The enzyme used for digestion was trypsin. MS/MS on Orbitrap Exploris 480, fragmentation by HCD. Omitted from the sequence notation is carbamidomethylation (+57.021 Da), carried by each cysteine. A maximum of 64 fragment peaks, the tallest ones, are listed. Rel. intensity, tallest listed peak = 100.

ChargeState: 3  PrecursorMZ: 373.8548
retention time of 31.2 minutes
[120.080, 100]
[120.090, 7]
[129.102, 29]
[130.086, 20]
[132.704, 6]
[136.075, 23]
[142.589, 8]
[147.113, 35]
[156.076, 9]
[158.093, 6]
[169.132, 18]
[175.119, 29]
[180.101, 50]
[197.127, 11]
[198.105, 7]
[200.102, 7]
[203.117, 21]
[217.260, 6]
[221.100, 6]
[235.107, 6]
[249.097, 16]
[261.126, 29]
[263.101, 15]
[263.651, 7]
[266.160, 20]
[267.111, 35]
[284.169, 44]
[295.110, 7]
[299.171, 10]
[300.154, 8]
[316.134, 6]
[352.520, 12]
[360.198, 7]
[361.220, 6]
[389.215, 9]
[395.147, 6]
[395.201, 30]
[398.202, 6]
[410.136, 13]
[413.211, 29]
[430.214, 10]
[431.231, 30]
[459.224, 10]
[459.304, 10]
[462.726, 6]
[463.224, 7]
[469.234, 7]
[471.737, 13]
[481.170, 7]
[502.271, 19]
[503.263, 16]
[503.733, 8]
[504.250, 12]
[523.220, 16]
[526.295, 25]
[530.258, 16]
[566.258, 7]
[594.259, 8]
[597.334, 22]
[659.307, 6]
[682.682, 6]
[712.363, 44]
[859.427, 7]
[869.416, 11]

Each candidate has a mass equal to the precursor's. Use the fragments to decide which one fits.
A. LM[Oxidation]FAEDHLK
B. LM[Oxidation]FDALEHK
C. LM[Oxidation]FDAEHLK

The peptide is LM[Oxidation]FDALEHK (B).

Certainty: 99%
Peak labels: 120.080 (immonium F); 712.363 (y6); 284.169 (y2); 147.113 (y1); 395.201 (y3-H2O); 261.126 (b2); 129.102 (y1-H2O); 413.211 (y3); 526.295 (y4); 597.334 (y5); 130.086 (y1-NH3); 266.160 (y2-H2O); 530.258 (b5-CH4SO); 523.220 (b4); 263.101 (internal FD); 471.737 (y8-CH4SO^2); 410.136 (internal M[Oxidation]FD); 352.520 (precursor-CH4SO^3); 197.127 (b2-CH4SO); 459.224 (b4-CH4SO); 430.214 (y7^2); 299.171 (y5^2); 503.733 (y8^2); 300.154 (internal DAL); 142.589 (y2^2); 594.259 (b5); 263.651 (y4^2); 198.105 (y3-H2O^2); 566.258 (a5); 859.427 (y7); 481.170 (internal M[Oxidation]FDA); 295.110 (internal M[Oxidation]F); 235.107 (internal FD-CO)